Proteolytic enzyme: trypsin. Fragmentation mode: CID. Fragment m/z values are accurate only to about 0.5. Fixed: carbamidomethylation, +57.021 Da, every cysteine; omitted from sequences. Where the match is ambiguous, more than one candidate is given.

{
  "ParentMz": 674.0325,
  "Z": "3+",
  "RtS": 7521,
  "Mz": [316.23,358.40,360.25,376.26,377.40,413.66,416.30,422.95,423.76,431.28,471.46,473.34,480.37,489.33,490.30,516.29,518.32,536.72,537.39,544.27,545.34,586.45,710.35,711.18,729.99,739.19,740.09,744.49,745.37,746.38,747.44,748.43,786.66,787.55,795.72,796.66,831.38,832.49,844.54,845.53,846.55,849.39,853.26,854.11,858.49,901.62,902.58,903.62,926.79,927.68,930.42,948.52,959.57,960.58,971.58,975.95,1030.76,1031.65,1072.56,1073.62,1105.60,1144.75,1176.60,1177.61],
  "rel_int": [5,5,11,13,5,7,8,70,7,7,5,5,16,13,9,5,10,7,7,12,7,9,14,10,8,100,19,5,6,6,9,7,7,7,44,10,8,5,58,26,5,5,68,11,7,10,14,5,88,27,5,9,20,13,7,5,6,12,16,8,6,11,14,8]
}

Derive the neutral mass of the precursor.
(m/z − 1.00728) × 3 = 2019.076 Da.

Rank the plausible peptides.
{"APFDLGFTVIDPTTELRK": "secure"}

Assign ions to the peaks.
316.23 b3; 416.30 y3; 422.95 y7^2; 431.28 b4; 480.37 y8^2; 516.29 a5; 536.72 y9^2; 544.27 b5; 586.45 y10^2; 710.35 y12^2; 739.19 y13^2; 747.44 y6; 795.72 y14^2; 831.38 b8-H2O; 832.49 b8-H2O 13C; 844.54 y7; 845.53 y7 13C; 849.39 b8; 853.26 y15^2; 926.79 y16^2; 948.52 b9; 959.57 y8; 960.58 y8 13C; 1072.56 y9; 1073.62 y9 13C; 1176.60 b11; 1177.61 b11 13C

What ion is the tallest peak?
That peak, m/z 739.19, is y13^2: the last 13 residues (GFTVIDPTTELRK), charge 2+.

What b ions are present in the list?
b3, b4, b5, b8, b9 and b11.

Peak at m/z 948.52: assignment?
That's b9 at m/z 948.52, in other words the first 9 residues (APFDLGFTV), charge 1+.